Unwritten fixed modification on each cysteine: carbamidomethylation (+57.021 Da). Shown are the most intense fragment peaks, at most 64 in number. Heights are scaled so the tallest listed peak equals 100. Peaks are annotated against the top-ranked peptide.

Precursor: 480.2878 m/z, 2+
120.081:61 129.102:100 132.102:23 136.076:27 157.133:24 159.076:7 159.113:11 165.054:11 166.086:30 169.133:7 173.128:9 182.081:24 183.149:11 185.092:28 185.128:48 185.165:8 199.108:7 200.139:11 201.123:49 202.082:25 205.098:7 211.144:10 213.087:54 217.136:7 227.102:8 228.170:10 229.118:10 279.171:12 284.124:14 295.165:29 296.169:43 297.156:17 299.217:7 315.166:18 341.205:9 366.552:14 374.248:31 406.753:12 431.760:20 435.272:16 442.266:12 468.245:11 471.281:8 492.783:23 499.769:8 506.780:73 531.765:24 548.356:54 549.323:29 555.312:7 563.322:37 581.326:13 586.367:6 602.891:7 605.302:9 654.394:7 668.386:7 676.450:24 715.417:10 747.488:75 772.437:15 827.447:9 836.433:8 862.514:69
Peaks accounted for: 120.081 = imm. F, 166.086 = y1, 185.092 = a2, 213.087 = b2, 279.171 = y2, 284.124 = b3, 315.166 = internal DAK, 341.205 = b6^2, 374.248 = y6^2, 431.760 = y7^2, 435.272 = y3, 471.281 = p-18^2, 548.356 = y4, 676.450 = y5, 747.488 = y6, 862.514 = y7
Rank 1: PDAKIRIF
Confidence: very strong, 99%
Mods: none; Elemental formula: C45H74N12O11; Calculated monoisotopic mass: 958.5600 Da; Precursor mass error: +1.1 ppm; Explained intensity: 37%; Neutral mass: 958.561 Da; Peptide ends: one end was not made by the enzyme; Order taken from the database: none

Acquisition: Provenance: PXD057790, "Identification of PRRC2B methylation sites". The material is from Homo sapiens. Recorded for this sample: strain: HEK 293T; extract: chymotrypsin digest. Protease: chymotrypsin. Instrument used: Q Exactive. Fragmentation used: HCD.